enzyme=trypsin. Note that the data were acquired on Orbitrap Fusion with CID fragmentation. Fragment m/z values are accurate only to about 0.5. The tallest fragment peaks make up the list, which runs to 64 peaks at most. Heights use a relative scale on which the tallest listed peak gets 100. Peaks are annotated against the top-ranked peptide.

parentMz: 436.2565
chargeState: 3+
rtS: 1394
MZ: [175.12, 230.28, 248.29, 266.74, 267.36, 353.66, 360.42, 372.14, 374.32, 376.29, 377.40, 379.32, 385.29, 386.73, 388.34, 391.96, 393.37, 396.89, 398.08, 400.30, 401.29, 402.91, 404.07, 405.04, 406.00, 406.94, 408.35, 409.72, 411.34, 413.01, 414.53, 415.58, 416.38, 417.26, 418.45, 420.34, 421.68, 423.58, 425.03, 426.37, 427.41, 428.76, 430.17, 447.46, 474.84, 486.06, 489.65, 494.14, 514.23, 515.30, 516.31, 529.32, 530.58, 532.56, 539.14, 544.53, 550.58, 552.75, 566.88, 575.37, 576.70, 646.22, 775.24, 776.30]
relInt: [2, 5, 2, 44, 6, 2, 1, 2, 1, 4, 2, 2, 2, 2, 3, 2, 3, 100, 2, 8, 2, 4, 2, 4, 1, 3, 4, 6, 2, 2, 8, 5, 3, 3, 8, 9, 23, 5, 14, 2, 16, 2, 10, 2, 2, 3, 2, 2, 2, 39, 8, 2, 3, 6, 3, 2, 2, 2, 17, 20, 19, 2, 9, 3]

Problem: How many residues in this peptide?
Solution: Its length is 7 residues.

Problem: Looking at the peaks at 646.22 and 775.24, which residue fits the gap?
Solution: The interval measures 129.02 and matches glutamate (E), residue mass 129.04.

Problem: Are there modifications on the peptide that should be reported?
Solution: Yes, the following: a TMT 6/10/11-plex tag on the N-terminus and a TMT 6/10/11-plex tag on K6.

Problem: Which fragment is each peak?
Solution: 175.12 y1, 532.56 y2, 266.74 y2++, 396.89 y4++, 400.30 b2, 515.30 b3, 646.22 b4, 775.24 b5, 566.88 b6++, 401.29 b2 13C, 516.31 b3 13C, 776.30 b5 13C

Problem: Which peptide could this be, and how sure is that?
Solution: [TMT6plex]-GIDMEK[TMT6plex]R (confidence 95%)